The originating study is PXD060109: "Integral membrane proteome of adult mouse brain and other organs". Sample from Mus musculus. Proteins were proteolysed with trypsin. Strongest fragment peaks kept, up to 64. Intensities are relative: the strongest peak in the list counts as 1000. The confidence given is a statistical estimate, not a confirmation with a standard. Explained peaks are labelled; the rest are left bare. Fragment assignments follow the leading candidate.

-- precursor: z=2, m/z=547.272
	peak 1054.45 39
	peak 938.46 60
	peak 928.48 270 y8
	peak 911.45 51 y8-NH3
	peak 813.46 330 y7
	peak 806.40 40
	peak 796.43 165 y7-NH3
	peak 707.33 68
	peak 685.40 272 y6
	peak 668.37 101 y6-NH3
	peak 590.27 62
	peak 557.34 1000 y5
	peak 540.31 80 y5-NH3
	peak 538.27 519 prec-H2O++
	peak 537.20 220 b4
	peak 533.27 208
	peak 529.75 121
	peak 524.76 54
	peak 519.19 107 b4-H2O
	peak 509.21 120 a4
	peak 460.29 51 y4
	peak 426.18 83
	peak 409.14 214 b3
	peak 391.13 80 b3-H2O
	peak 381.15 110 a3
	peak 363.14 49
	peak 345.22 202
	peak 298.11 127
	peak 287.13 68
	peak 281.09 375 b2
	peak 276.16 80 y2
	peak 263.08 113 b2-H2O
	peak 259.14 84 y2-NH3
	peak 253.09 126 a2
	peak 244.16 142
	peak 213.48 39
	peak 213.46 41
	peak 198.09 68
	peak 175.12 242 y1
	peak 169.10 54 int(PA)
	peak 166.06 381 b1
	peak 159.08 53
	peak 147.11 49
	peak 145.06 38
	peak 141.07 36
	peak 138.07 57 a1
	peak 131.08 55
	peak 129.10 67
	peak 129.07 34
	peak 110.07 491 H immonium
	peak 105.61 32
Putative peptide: [Formyl]-HDQQPAITR
Match probability: 0.90
Theoretical neutral mass: 1092.5312 Da | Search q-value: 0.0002 | Neutral mass: 1092.529 Da | Residues the ladder does not order: A6-I7